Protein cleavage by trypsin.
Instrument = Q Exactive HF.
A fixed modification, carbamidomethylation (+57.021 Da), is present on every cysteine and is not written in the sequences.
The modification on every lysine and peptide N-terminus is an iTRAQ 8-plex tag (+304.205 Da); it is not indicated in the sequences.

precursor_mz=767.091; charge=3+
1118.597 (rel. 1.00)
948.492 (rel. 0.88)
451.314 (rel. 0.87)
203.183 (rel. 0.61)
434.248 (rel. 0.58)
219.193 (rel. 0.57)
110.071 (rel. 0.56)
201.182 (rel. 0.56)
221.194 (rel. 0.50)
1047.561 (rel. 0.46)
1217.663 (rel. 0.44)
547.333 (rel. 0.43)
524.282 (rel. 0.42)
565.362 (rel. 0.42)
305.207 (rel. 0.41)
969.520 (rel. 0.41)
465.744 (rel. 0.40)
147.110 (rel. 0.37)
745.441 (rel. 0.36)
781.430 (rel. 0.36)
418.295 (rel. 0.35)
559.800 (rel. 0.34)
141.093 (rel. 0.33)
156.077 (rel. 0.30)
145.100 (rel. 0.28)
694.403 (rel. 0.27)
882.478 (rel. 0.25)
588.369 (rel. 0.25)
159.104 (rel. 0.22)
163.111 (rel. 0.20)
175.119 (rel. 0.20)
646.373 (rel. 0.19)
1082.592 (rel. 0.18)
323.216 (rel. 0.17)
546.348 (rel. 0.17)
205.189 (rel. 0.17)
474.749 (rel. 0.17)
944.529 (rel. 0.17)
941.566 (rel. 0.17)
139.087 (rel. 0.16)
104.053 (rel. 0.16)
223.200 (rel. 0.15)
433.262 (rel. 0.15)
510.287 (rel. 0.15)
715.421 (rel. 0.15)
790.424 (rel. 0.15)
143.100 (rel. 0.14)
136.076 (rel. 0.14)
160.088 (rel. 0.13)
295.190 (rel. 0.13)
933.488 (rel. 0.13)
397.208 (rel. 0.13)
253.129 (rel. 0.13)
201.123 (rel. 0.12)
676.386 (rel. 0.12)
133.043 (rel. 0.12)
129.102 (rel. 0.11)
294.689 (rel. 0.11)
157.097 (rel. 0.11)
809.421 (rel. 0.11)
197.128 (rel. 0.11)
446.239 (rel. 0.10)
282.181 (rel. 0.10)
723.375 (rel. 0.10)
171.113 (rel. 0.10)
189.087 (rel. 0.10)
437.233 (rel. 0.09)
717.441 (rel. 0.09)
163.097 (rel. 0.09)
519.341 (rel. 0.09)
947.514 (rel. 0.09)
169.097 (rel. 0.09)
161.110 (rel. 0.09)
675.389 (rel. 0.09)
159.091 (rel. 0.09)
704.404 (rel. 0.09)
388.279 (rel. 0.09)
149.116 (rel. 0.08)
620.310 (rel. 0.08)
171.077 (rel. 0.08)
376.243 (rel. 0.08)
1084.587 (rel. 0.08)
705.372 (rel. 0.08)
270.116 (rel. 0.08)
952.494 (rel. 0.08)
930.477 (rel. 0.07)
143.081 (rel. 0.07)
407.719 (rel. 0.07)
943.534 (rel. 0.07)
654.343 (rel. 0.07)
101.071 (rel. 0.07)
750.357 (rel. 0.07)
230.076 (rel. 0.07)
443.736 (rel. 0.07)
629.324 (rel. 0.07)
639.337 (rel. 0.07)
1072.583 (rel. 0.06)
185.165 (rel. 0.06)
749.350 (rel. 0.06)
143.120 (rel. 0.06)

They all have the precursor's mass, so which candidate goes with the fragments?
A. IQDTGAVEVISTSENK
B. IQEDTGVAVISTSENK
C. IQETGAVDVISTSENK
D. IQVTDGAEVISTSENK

Option B, IQEDTGVAVISTSENK.

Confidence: 0.99
Ion assignments: 451.31 is y1 | 565.36 is y2 | 694.40 is y3 | 781.43 is y4 | 882.48 is y5 | 969.52 is y6 | 1082.59 is y7 | 676.39 is y10++ | 418.30 is b1 | 546.35 is b2 | 675.39 is b3 | 790.42 is b4 | 948.49 is b6 | 1047.56 is b7 | 1118.60 is b8 | 1217.66 is b9 | 952.49 is y6-NH3 | 930.48 is b6-H2O | 101.07 is imm Q